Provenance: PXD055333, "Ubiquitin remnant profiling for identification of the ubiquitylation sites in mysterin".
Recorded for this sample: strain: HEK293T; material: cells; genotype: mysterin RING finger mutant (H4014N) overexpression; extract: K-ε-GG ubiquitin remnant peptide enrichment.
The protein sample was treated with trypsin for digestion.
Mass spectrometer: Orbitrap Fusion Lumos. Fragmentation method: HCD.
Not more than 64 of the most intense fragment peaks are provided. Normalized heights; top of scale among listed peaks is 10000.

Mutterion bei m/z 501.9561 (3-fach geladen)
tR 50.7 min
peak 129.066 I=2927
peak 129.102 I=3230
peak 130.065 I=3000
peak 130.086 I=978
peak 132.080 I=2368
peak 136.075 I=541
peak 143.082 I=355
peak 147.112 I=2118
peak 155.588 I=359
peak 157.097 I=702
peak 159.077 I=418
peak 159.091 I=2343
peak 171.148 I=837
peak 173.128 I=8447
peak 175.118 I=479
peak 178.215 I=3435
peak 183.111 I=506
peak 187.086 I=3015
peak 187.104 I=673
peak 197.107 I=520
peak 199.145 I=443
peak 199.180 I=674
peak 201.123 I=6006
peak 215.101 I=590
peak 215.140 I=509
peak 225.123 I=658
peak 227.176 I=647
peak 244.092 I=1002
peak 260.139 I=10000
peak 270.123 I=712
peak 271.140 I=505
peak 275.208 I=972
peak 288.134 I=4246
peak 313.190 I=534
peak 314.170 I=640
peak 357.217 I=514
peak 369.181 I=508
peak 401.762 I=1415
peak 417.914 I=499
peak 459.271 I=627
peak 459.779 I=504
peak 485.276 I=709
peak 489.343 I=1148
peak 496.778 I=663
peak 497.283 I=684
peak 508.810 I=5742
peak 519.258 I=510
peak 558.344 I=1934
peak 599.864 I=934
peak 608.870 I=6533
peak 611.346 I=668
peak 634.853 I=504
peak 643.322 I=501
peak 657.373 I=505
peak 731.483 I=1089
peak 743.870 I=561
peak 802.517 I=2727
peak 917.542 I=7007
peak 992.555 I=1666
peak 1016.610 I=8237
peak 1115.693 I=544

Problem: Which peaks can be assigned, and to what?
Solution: 147.112 (y1+ +K) | 275.208 (y2+ +K) | 489.343 (y4+ +TL) | 731.483 (y5+ +K(+114.04)) | 802.517 (y6+ +A) | 401.762 (y6++) | 917.542 (y7+ +D) | 459.271 (y7++) | 1016.610 (y8+ +V) | 508.810 (y8++) | 1115.693 (y9+ +V) | 558.344 (y9++) | 608.870 (y10++ +T) | 288.134 (b2+ +TW) | 129.102 (y1-H2O+) | 130.086 (y1-NH3+) | 599.864 (y10-H2O++) | 270.123 (b2-H2O+) | 260.139 (a2+) | 171.148 (int(VV-CO)) | 173.128 (int(TV-CO)) | 183.111 (int(TV-H2O)) | 199.145 (int(VV)) | 201.123 (int(TV)) | 215.101 (int(VD)) | 215.140 (int(TL)) | 314.170 (int(VVD)) | 159.091 (immonium W)

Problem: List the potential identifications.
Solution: TWTVVDAK(+114.04)TLKK
Confidence: confident, 99%

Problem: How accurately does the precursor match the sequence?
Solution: The calculated m/z is 501.9558, so the error is +0.5 ppm.

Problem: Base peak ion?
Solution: m/z 260.139 corresponds to a2+, i.e. the first 2 residues (TW), charge 1+, minus CO.

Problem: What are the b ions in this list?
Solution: b2.